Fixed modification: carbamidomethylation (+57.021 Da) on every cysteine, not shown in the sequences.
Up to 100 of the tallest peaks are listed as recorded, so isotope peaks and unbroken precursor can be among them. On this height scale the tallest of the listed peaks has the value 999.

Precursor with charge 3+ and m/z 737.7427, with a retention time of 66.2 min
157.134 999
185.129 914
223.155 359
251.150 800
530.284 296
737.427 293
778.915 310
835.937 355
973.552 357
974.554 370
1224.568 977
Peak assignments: y(10)++ 530.28, y(15)++ 778.92, y(16)++ 835.94, b(2) 185.13, a(2) 157.13
Best hit: AILDKNVVLADGATVGVDRER
Chance of being right: 60%
Competing matches: something unlisted (confidence 40%)
Observed mass: 2210.206 Da

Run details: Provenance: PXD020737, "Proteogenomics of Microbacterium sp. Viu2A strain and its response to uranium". The sample was sourced from Microbacterium sp. Recorded for this sample: strain: Viu2A. Enzyme used for proteolysis: trypsin. The instrument used was Q Exactive HF.